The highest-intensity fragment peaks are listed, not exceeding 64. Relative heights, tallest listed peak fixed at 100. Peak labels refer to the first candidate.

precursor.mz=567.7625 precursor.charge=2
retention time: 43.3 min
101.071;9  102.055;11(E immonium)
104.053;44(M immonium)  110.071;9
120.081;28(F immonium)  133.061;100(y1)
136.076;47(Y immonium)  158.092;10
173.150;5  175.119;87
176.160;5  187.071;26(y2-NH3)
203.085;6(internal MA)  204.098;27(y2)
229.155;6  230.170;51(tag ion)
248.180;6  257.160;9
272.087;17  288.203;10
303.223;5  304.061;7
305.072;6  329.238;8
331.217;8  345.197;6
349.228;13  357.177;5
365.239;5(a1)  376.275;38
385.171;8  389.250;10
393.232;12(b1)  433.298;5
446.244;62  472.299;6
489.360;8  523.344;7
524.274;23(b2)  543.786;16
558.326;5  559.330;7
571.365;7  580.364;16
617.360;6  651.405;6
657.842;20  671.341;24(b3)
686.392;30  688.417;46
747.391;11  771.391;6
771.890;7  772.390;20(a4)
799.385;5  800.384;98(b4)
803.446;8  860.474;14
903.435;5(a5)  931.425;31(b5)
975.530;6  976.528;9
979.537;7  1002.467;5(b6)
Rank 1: [TMT6plex]-YMFEMAN, 0.98
Modifications: a TMT 6/10/11-plex tag on the N-terminus
Monoisotopic mass: 1133.5088 Da
Precursor mass error: +1.4 ppm
Bonds covered: 6 of 6
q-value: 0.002
Residues whose order the peaks leave open: none

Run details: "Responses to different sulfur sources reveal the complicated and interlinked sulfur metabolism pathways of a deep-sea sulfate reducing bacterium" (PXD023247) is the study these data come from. Origin (species): Oceanidesulfovibrio marinus. Conditions of this sample: run type: fraction series; strain: CS1; material: cells. Enzymatic digestion was performed using trypsin. Fragmentation by HCD; spectra measured on Q Exactive Plus.